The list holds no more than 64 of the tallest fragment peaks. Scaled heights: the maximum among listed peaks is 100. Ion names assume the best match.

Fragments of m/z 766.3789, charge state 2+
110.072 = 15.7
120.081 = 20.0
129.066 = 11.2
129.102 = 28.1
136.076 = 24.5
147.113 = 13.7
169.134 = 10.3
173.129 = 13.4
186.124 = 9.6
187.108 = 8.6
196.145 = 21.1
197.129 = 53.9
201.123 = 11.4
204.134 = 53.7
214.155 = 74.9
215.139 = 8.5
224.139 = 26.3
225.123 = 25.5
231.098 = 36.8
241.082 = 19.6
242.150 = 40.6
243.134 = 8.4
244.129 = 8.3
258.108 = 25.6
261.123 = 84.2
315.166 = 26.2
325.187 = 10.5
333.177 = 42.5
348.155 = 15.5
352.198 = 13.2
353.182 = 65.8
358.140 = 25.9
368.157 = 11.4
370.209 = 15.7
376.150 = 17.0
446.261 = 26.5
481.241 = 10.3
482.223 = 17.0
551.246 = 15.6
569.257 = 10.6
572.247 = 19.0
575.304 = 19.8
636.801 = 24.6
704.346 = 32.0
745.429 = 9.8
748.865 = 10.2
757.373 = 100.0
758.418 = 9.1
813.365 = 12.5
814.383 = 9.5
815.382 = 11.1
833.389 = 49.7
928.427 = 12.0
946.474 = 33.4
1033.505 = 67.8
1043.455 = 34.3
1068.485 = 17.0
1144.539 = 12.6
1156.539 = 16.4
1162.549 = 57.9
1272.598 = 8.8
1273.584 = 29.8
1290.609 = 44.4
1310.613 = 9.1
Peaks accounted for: y1 +K 147.113 | y2 +G 204.134 | y3 +E 333.177 | y4 +I 446.261 | y5 +E 575.304 | y6 +E 704.346 | y7 +E 833.389 | y8 +L 946.474 | y9 +S 1033.505 | y10 +E 1162.549 | y11 +Q 1290.609 | b2 +QL 242.150 | b3 +Q 370.209 | y1-H2O 129.102 | y2-H2O 186.124 | y2-NH3 187.108 | y3-H2O 315.166 | y7-H2O 815.382 | y10-H2O 1144.539 | y11-H2O 1272.598 | y11-NH3 1273.584 | y11-H2O 2+ 636.801 | b2-H2O 224.139 | b2-NH3 225.123 | b3-H2O 352.198 | b3-NH3 353.182 | b4-H2O 481.241 | b4-NH3 482.223 | b5-NH3 569.257 | b9-H2O 1068.485 | b11-H2O 1310.613 | a2 214.155 | p-H2O 2+ 757.373 | SL-CO internal 173.129 | SL internal 201.123 | LE-CO internal 215.139 | LE internal 243.134 | QE internal 258.108
Best candidate: QLQESLEEEIEGK (high)
Matched intensity: 67% | Bonds covered: 11 of 12 | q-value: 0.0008 | Protein: Myosin-4 (unc-54, P02566) | Protein positions: 1351-1363 | Measured neutral mass: 1530.743 Da | Residues whose order the peaks leave open: Q1-L2

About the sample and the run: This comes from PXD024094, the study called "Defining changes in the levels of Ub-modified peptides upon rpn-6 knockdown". This one is from Caenorhabditis elegans. Study of how proteasome loss changes ubiquitinated peptides in young adult Caenorhabditis elegans. Day-5 adult worms were fed control vector RNAi or rpn-6 RNAi, and diGly-modified peptides were enriched and quantified label-free. Recorded for this sample: material: whole worms; genotype: wild type; time: day 5 of adulthood; extract: diGly (K-ε-GG) peptide enrichment; treatment: vector RNAi (control). Proteins were digested with trypsin. Instrument: Q Exactive HF (fragmentation by HCD).